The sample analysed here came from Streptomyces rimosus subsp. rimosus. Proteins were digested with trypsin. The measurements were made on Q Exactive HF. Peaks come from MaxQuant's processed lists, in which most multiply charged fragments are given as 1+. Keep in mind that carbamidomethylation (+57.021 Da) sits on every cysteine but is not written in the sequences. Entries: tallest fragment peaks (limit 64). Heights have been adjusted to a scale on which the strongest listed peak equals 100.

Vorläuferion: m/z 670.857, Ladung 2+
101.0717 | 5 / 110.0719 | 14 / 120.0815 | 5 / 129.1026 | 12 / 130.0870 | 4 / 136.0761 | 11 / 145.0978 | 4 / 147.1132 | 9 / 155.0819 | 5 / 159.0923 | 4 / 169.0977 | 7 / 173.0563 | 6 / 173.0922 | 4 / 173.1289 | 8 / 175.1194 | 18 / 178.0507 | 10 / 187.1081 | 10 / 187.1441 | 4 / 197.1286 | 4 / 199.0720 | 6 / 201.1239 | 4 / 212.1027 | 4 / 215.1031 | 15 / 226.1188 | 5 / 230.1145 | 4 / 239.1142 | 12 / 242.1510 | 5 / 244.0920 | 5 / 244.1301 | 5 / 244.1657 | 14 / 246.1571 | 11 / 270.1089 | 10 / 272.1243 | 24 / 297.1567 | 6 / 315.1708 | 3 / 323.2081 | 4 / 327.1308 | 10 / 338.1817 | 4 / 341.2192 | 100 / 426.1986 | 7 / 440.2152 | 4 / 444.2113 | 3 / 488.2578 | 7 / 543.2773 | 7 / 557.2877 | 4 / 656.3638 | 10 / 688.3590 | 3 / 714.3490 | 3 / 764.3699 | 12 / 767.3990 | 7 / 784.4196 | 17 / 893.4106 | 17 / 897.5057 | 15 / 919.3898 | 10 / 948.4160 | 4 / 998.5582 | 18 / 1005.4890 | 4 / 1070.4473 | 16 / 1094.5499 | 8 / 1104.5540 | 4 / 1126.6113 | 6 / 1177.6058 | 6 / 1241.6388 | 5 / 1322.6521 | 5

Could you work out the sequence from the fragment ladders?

For precursor m/z 670.857 and charge 2+: neutral mass 1339.699 Da.

y series (read from the C-terminus; start 19.018, water plus a proton):
y1 147.1132: +128.0954 = K
y2 244.1657: +97.0525 = P
y3 341.2192: +97.0535 = P
y5 543.2773: +202.0581 = perhaps A + M, or D + S (order unknown)
y6 656.3638: +113.0865 = L/I
y7 784.4196: +128.0558 = Q
y8 897.5057: +113.0861 = L/I
y9 998.5582: +101.0525 = T
y? 1126.6113: +128.0531 = perhaps Q, or A + G (order unknown)
y? 1241.6388: +115.0275 = D
Final y -> MH+: 99.07 = V

b series, N-terminal end first, starting from the mass of a proton (1.007):
b2 215.1031: +214.0958 = perhaps D + V (order unknown)
b3 272.1243: +57.0212 = G
b5 444.2113: +172.0870 = perhaps A + T (order unknown)

Given the precursor mass, the b ion at 272.1243 and the y ion at 998.5582 break bonds that are 71.03 apart: A

The steps fix VDGATLQL<202.0581>PPK, where a mass stands for residues that they leave open. L stands for leucine or isoleucine, which have the same mass.

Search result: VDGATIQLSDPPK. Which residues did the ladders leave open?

Gap 202.0581 -> SD (202.059)
Peptide mass: 1339.698 Da (calculated).

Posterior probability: 99%
Annotated peaks: 101.0717: immonium Q, 129.1026: y1-H2O+, 130.0870: y1-NH3+, 145.0978: internal AT-CO, 147.1132: y1+, 155.0819: internal AT-H2O, 173.0563: internal DG, 173.0922: internal AT, 173.1289: internal LS-CO, 187.1081: a2+, 201.1239: internal LS, 212.1027: internal GAT-H2O, 215.1031: b2+, 230.1145: internal GAT, 242.1510: internal IQ, 244.0920: internal DGA, 244.1301: a3+, 244.1657: y2+, 272.1243: b3+, 323.2081: y3-H2O+, 341.2192: y3+, 426.1986: b5-H2O+, 444.2113: b5+, 543.2773: y5+, 656.3638: y6+, 767.3990: y7-NH3+, 784.4196: y7+, 897.5057: y8+, 998.5582: y9+, 1126.6113: y11+, 1241.6388: y12+